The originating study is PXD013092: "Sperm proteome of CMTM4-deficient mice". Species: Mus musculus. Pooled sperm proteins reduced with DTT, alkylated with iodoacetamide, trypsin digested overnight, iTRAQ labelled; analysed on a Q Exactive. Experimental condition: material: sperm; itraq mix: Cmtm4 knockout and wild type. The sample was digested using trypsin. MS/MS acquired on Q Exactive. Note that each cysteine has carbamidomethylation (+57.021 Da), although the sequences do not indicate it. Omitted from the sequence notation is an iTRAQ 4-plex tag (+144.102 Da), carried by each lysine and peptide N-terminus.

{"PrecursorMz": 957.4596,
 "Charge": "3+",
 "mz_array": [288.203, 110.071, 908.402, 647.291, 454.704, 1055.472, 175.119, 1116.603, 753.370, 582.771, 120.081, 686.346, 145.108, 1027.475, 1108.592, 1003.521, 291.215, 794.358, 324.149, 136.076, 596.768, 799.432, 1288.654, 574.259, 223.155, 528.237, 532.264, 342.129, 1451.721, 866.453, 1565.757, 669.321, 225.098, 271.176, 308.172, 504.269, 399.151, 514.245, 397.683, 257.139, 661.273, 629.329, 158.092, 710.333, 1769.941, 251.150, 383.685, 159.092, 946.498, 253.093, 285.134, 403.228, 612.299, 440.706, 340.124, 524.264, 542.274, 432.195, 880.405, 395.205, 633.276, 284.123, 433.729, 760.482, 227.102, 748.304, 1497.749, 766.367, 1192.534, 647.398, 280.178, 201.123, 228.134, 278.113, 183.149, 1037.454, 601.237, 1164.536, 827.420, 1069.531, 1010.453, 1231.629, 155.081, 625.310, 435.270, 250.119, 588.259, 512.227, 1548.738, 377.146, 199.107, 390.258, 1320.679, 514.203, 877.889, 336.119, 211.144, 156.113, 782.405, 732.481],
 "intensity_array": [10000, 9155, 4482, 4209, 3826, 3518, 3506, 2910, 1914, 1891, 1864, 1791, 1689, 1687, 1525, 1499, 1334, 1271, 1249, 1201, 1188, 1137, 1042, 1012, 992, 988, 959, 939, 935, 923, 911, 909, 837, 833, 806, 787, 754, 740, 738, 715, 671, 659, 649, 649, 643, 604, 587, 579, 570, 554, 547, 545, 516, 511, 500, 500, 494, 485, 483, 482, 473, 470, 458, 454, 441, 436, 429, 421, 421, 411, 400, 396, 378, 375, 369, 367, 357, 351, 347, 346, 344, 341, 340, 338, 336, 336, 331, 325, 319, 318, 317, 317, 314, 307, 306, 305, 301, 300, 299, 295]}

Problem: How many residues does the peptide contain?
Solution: 23 residues in total.

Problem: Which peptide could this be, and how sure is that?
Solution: YSHDFNFHINYGDLGFLGPEDLR
Reliability: 0.99
Next best: n/a

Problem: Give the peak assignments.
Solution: 175.119: y1; 288.203: y2; 403.228: y3; 629.329: y5; 686.346: y6; 799.432: y7; 946.498: y8; 1003.521: y9; 1116.603: y10; 1231.629: y11; 1288.654: y12; 1451.721: y13; 1565.757: y14; 308.172: b1; 395.205: b2; 532.264: b3; 647.291: b4; 324.149: b4^2; 794.358: b5; 397.683: b5^2; 908.402: b6; 454.704: b6^2; 1055.472: b7; 528.237: b7^2; 1192.534: b8; 596.768: b8^2; 710.333: b10^2; 877.889: b13^2; 158.092: y1-NH3; 271.176: y2-NH3; 612.299: y5-NH3; 669.321: y6-NH3; 782.405: y7-NH3; 1548.738: y14-NH3; 1037.454: b7-H2O; 588.259: b8-NH3^2; 1027.475: b16-H2O^2; 280.178: a1; 504.269: a3; 766.367: a5; 880.405: a6; 1164.536: a8; 155.081: int. GP; 199.107: int. PE-CO; 223.155: int. HI-CO; 225.098: int. SH; 227.102: int. PE; 228.134: int. IN; 250.119: int. NY-CO; 251.150: int. HI; 253.093: int. HD; 257.139: int. FH-CO; 278.113: int. NY; 284.123: int. GPE; 285.134: int. FH; 336.119: int. YGD; 340.124: int. SHD; 342.129: int. PED; 377.146: int. DFN; 399.151: int. GPED; 514.203: int. HDFN; 110.071: imm H; 120.081: imm F; 136.076: imm Y; 145.108: intact tag

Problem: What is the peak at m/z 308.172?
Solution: The m/z 308.172 peak is b1, meaning the first residue (Y), charge 1+.